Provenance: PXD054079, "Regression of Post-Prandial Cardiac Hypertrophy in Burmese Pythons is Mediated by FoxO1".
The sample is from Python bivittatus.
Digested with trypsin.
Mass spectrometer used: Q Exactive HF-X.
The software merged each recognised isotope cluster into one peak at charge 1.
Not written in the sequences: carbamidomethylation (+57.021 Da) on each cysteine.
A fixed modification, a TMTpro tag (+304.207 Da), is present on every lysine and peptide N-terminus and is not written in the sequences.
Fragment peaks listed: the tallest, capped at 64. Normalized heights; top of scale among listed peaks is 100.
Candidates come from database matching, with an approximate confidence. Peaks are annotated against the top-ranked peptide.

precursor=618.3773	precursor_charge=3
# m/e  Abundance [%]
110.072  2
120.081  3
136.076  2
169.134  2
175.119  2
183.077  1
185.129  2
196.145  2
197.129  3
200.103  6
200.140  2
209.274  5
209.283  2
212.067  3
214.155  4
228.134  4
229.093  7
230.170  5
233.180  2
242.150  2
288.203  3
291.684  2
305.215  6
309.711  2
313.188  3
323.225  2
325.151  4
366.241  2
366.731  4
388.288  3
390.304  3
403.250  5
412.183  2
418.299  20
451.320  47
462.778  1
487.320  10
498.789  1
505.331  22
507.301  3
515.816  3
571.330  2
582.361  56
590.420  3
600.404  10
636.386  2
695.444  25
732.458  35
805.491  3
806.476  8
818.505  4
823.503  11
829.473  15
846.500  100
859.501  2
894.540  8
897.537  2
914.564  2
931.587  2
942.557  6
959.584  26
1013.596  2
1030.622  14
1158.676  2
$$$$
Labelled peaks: int. LA = 185.129; int. AQ = 200.103; int. LN-CO = 200.140; int. QL-CO = 214.155; int. LN = 228.134; int. NN = 229.093; int. QL = 242.150; y(2)++ = 291.684; cleaved tag = 305.215; int. LAQ = 313.188; a(1) = 390.304; b(1) = 418.299; y(1) = 451.320; b(2)-H2O = 487.320; b(2) = 505.331; y(2) = 582.361; a(3) = 590.420; b(3)-H2O = 600.404; y(3) = 695.444; b(4) = 732.458; y(4)-H2O = 805.491; y(4)-NH3 = 806.476; a(5) = 818.505; y(4) = 823.503; b(5)-NH3 = 829.473; b(5) = 846.500; y(5) = 894.540; a(6) = 931.587; b(6)-NH3 = 942.557; b(6) = 959.584; b(7)-NH3 = 1013.596; b(7) = 1030.622; b(8) = 1158.676
Hits:
1. ISLNNLAQLMK | 99%
Modified residues: only the fixed ones; Calculated mass: 1852.1101 Da; Bond coverage: 9 of 10; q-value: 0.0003; Taxon: Python bivittatus; Order not shown by the fragments: L3-N4